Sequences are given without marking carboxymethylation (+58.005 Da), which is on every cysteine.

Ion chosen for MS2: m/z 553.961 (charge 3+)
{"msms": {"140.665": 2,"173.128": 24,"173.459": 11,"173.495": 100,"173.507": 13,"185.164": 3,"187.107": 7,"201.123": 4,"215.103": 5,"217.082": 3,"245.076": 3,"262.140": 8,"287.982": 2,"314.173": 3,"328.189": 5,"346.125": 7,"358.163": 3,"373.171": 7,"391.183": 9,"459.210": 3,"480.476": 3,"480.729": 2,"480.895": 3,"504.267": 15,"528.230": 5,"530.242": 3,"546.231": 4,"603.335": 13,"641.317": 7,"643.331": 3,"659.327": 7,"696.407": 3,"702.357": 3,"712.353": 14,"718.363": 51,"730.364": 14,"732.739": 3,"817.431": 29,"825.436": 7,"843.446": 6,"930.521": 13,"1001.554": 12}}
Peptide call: SLTDELALVDVLEDK
Confidence: firm
Modified residues: none | Chemical formula: C72H122N16O28 | Calculated mass: 1658.8614 Da | Explained intensity: 64% | Bonds covered: 9 of 14 | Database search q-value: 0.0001
What each peak is:
ion	m/z
a2	173.128
int. VD-CO	187.107
b2	201.123
int. VD	215.103
int. TD	217.082
int. DE	245.076
y2	262.140
int. ELA	314.173
int. LVD	328.189
int. TDE	346.125
int. DEL	358.163
y3-H2O	373.171
y3	391.183
int. LTDE	459.210
y4	504.267
b5-H2O	528.230
y5	603.335
b6-H2O	641.317
b6	659.327
b7-H2O	712.353
y6	718.363
b7	730.364
y7	817.431
b8-H2O	825.436
b8	843.446
y8	930.521
y9	1001.554

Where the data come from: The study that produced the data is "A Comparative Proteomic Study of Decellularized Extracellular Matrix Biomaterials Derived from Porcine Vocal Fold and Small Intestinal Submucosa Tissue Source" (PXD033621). Sample source (organism): Sus scrofa. Sample details: material: small intestinal submucosa; treatment: decellularized (commercial). Peptides were generated by digestion with trypsin. Acquired on Orbitrap Fusion.